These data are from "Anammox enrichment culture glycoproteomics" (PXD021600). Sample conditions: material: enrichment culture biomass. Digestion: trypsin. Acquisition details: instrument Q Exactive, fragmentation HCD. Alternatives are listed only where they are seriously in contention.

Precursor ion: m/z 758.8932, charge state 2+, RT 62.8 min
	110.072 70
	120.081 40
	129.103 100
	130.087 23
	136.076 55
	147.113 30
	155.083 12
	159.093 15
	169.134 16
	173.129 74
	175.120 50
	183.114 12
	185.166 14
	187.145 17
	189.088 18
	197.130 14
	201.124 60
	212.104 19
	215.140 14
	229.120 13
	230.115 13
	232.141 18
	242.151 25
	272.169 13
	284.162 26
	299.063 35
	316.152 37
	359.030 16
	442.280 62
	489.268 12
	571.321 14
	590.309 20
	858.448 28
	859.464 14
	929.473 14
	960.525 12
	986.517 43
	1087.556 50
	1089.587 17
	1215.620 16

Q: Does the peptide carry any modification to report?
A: None.

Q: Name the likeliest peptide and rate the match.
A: STIQTGATWEPLGR, probability 99%

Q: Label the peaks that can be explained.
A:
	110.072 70 none
	120.081 40 none
	129.103 100 none
	130.087 23 none
	136.076 55 none
	147.113 30 none
	155.083 12 none
	159.093 15 Imm-W
	169.134 16 none
	173.129 74 none
	175.120 50 y1
	183.114 12 none
	185.166 14 none
	187.145 17 none
	189.088 18 b2
	197.130 14 none
	201.124 60 none
	212.104 19 int. TGA-H2O
	215.140 14 none
	229.120 13 none
	230.115 13 int. TGA
	232.141 18 y2
	242.151 25 none
	272.169 13 none
	284.162 26 b3-H2O
	299.063 35 none
	316.152 37 none
	359.030 16 none
	442.280 62 y4
	489.268 12 none
	571.321 14 y5
	590.309 20 none
	858.448 28 y7
	859.464 14 none
	929.473 14 none
	960.525 12 none
	986.517 43 y9
	1087.556 50 y10
	1089.587 17 none
	1215.620 16 y11

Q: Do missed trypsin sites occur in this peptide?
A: None were missed.

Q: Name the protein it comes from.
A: Hydrazine synthase subunit gamma (kuste2860, Q1Q0T3, Kuenenia stuttgartiensis), residues 46 to 59 (not unique: other genes encoding it, 1).

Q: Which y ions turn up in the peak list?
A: y1, y2, y4, y5, y7, y9, y10 and y11.